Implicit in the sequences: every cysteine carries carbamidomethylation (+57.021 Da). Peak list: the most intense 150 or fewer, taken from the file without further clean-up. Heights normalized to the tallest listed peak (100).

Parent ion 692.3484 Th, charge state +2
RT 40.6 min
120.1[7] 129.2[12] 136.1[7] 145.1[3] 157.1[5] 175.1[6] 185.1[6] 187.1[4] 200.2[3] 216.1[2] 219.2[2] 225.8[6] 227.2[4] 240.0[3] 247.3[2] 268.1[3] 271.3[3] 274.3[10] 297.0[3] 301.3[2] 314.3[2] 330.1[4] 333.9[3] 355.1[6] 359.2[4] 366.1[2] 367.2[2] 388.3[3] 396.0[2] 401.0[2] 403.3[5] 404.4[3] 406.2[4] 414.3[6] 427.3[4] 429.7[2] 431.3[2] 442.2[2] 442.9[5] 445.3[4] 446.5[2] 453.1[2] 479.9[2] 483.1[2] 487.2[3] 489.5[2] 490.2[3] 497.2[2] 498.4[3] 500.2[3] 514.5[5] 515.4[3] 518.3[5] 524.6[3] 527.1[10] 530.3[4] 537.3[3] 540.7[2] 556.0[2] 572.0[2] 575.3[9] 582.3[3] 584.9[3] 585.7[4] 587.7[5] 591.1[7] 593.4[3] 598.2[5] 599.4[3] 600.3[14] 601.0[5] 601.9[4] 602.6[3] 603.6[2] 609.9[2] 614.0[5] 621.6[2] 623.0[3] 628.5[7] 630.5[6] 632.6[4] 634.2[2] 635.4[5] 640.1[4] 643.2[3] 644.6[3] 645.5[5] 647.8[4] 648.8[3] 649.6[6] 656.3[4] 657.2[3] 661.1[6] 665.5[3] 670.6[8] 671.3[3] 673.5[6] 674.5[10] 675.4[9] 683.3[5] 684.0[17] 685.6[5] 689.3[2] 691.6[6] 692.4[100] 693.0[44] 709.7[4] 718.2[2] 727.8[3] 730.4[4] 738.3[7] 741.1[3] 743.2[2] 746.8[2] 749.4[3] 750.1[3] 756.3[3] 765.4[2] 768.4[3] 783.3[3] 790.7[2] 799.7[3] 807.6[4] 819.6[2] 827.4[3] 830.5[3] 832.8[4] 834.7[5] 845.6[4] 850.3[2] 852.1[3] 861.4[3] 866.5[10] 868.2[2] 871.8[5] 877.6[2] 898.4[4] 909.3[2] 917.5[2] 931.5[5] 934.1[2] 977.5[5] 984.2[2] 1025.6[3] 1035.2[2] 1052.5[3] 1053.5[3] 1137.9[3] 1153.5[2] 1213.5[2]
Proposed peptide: ALFGEKYGDEVR, probability 99%
Mods: none | Error: -0.6 ppm | Intensity explained: 14% | Bonds covered: 8 of 11 | From protein: Alanine--tRNA ligase (alaS, A9W5Y4) | Protein positions: 643-654 | Protein's organism: Methylorubrum extorquens | Measured neutral mass: 1382.682 Da
Peaks accounted for:
y10(2+): 600.3
y7: 866.5
y2: 274.3
y9(2+): 527.1
y5: 575.3
imm F: 120.1
y6: 738.3
imm Y: 136.1
b2: 185.1
y1: 175.1
y3: 403.3
y8-H2O: 977.5
precursor-H2O(2+): 683.3
y9: 1052.5
b3-H2O: 314.3

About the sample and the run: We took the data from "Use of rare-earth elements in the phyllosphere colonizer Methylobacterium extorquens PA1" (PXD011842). Sample organism: Methylorubrum extorquens PA1. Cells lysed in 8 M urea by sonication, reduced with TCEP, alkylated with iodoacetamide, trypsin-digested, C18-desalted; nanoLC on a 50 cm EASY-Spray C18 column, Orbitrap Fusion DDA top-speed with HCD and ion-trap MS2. Cleavage enzyme: trypsin. Data were collected with HCD fragmentation on Orbitrap Fusion. The fragment scans are low resolution (about ±0.5 m/z).